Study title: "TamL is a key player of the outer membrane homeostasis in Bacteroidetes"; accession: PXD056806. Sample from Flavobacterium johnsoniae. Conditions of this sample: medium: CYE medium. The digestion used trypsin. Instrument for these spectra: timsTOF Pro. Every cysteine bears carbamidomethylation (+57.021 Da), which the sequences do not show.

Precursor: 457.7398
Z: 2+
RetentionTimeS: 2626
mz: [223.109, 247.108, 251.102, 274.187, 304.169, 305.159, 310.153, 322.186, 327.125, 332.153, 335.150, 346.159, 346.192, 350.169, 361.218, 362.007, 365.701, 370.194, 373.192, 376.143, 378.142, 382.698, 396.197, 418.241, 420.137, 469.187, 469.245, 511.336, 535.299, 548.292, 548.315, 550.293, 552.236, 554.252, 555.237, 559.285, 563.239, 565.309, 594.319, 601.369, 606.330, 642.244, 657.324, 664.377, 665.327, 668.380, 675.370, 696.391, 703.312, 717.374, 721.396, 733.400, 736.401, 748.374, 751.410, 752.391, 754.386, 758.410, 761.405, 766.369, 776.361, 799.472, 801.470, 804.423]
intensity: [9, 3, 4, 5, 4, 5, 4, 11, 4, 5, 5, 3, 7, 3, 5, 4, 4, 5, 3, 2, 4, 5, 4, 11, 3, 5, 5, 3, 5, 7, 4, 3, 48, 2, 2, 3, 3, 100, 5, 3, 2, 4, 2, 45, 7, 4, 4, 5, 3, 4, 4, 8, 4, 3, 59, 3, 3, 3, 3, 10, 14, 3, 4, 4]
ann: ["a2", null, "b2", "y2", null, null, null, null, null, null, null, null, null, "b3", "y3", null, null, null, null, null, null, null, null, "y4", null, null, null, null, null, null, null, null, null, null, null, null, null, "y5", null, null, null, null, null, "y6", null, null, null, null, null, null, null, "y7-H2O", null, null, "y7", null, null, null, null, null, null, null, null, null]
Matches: {"YSVFGSVR": 0.99}
Mods: none; Chemical formula: C42H63N11O12; Calculated monoisotopic mass: 913.4658 Da; Error: -0.8 ppm; Matched intensity: 48%; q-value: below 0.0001; Observed mass: 913.465 Da; Order not shown by the fragments: V7-R8